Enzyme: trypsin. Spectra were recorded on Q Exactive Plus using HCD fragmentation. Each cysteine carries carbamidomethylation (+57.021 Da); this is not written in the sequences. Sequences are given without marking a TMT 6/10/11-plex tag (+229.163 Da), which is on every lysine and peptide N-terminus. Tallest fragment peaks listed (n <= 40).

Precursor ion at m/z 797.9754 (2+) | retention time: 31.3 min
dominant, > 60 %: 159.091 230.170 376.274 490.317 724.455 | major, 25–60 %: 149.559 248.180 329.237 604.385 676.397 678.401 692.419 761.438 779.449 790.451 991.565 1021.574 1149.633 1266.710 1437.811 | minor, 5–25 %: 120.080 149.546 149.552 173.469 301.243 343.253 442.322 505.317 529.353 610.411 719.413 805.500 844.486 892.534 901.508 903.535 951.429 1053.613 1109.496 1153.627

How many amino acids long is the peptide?
10 residues in total.

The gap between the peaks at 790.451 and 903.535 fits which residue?
Delta = 113.084; match: leucine or isoleucine (L/I) (residue mass 113.084).

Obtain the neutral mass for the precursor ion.
Mass (neutral) 1593.936 Da, computed as (m/z − 1.00728) × 2.

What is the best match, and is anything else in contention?
VLSYIADVEK [near certain]

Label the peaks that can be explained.
mz,ion
230.170,cleaved tag
301.243,a1
329.237,b1
376.274,y1
442.322,b2
505.317,y2
529.353,b3
604.385,y3
692.419,b4
719.413,y4
790.451,y5
805.500,b5
903.535,y6
991.565,b7
1153.627,y8
1266.710,y9

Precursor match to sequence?
From the calculated m/z, 797.9765, an error of -1.3 ppm follows.

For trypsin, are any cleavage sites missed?
No.